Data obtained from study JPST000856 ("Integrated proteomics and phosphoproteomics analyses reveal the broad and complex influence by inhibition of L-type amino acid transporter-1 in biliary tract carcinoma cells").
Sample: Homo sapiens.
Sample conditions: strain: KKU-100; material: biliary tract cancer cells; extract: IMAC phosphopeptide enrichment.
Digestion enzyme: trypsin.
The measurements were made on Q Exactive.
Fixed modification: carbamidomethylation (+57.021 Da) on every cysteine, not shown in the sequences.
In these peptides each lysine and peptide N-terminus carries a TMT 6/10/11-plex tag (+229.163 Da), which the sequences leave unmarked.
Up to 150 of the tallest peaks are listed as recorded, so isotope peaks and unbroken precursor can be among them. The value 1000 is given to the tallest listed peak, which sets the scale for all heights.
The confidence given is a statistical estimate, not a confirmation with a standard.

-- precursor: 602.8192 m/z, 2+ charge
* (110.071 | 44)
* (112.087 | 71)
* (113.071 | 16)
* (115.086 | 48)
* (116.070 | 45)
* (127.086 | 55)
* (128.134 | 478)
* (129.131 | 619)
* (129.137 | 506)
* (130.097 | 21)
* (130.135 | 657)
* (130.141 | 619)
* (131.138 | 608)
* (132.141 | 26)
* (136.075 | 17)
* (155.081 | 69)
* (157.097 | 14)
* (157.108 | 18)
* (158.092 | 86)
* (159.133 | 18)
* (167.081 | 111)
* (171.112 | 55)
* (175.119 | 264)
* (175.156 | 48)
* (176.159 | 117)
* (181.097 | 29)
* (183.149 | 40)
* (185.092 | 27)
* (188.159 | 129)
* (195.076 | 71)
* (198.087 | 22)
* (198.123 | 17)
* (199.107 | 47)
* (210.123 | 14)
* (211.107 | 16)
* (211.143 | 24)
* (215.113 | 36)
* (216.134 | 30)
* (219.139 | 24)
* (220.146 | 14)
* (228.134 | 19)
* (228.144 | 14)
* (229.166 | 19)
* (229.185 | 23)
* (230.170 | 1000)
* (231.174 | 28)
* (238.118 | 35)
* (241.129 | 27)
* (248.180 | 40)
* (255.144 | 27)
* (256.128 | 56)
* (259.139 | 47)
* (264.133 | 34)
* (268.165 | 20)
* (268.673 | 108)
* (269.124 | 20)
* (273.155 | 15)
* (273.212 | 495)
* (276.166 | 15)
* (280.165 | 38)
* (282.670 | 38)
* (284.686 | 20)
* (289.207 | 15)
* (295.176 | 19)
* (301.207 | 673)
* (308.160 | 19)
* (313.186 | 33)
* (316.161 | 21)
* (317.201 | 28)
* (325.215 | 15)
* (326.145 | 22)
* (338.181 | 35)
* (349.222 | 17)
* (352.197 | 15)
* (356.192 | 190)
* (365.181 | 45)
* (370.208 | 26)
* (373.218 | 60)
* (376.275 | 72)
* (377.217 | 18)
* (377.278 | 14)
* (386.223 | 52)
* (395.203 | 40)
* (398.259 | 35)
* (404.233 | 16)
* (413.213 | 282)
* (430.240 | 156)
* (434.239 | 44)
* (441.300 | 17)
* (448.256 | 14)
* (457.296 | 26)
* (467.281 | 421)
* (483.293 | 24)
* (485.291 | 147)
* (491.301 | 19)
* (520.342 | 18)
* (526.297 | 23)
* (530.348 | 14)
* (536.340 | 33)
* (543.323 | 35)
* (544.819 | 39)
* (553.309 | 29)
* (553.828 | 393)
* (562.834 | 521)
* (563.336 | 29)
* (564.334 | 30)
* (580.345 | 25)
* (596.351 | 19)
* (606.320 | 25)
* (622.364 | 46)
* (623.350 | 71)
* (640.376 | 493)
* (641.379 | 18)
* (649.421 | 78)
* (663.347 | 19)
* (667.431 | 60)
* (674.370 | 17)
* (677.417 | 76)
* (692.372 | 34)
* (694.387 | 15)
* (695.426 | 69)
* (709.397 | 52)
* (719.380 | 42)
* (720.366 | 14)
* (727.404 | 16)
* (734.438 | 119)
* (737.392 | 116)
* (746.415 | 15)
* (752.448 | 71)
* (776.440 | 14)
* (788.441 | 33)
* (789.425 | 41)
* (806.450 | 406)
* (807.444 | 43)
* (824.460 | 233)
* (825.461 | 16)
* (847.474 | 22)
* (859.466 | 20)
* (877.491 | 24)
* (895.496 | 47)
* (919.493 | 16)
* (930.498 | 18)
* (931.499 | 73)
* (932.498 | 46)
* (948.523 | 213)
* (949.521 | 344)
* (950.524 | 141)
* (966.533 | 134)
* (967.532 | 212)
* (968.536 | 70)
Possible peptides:
1. APS[Phospho]PLGPTR, confident
Modifications: phosphorylation on S3
Elemental formula: C47[13C]4H87N13[15N]O17P
Precursor error: +1.9 ppm
Intensity explained: 65%
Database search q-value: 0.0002
Organism: Homo sapiens
Residues whose order the peaks leave open: none
Explained peaks: 112.087 [R-NH3 immonium], 127.086 [int(GP-CO)], 128.134 [tag reporter], 129.131 [tag reporter], 129.137 [tag reporter], 130.135 [tag reporter], 130.141 [tag reporter], 131.138 [tag reporter], 132.141 [tag reporter iso1], 155.081 [int(GP)], 157.108 [y1-H2O+], 158.092 [y1-NH3+], 171.112 [int(LG)], 175.119 [y1+], 181.097 [int(PT-H2O)], 183.149 [int(PL-CO)], 199.107 [int(PT)], 211.143 [int(PL)], 230.170 [intact tag], 231.174 [intact tag iso1], 238.118 [int(GPT-H2O)], 256.128 [int(GPT)], 259.139 [y2-NH3+], 268.165 [int(PLG)], 273.212 [a1+], 276.166 [y2+], 301.207 [b1+], 356.192 [y3-NH3+], 373.218 [y3+], 398.259 [b2+], 413.213 [y4-NH3+], 430.240 [y4+], 467.281 [b3-H3PO4+], 526.297 [y5-NH3+], 543.323 [y5+], 553.828 [parent-H3PO4++], 564.334 [b4-H3PO4+], 622.364 [y6-H2O+], 623.350 [y6-NH3+], 640.376 [y6+], 641.379 [y6+ iso1], 677.417 [b5-H3PO4+], 709.397 [y7-H3PO4+], 734.438 [b6-H3PO4+], 806.450 [y8-H3PO4+]